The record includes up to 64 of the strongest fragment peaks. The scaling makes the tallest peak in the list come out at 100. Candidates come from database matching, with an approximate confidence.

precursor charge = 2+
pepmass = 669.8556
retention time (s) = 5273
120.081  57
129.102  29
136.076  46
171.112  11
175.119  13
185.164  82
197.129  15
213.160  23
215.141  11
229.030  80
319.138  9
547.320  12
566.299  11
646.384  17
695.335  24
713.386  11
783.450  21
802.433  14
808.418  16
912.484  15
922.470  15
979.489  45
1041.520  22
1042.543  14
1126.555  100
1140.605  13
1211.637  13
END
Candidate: VIFGNIEDIYR
Confidence in the match: firm, 99%
Modifications: none | Elemental formula: C62H95N15O18 | Calculated monoisotopic mass: 1337.6980 Da | Precursor mass error: -1.0 ppm | Backbone bonds with an ion: 7 of 10 | Protein match: Rho guanine nucleotide exchange factor 9 (ARHGEF9, O43307) | Organism: Homo sapiens | Neutral mass: 1337.697 Da
Peak labels:
  120.081 Imm-F
  136.076 Imm-Y
  175.119 y1
  185.164 a2
  213.160 b2
  319.138 internal FGN
  566.299 y4
  695.335 y5
  808.418 y6
  922.470 y7
  979.489 y8
  1126.555 y9

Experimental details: Material from Homo sapiens was analysed. Conditions of this sample: material: frontal cortex; clinical group: Alzheimer's disease. Proteolytic enzyme: trypsin. Which instrument and fragmentation? Orbitrap Eclipse and HCD.